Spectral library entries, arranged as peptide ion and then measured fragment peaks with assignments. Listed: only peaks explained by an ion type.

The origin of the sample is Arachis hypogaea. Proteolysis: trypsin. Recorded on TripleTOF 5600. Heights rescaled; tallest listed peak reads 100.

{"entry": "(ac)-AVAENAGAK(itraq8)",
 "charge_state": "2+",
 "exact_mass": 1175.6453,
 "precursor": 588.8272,
 "mz": [185.128, 213.122, 256.168, 284.161, 413.208, 451.314, 522.346, 579.376, 598.283, 764.454, 876.458, 947.508, 964.545],
 "intensity": [18, 100, 10, 31, 13, 43, 21, 55, 24, 39, 28, 13, 13],
 "ann": ["a2", "b2", "a3", "b3", "b4", "y1", "y2", "y3", "b6", "y5", "y6-NH3", "y7-NH3", "y7"]}
Confidence: 0.99

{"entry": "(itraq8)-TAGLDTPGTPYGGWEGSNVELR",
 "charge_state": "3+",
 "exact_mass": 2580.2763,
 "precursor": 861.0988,
 "mz": [136.074, 159.091, 175.118, 256.130, 288.206, 417.239, 477.295, 647.392, 744.409, 762.441, 774.412, 845.469, 863.463, 903.471, 1118.601, 1366.655],
 "intensity": [34, 45, 31, 29, 55, 17, 38, 24, 19, 54, 100, 26, 47, 36, 21, 19],
 "ann": ["imm. Y", "imm. W", "y1", "internal-TPG", "y2", "y3", "b2", "b4", "b5-H2O", "b5", "y7", "b6-H2O", "b6", "y8", "b9", "y12"]}
Confidence: 0.99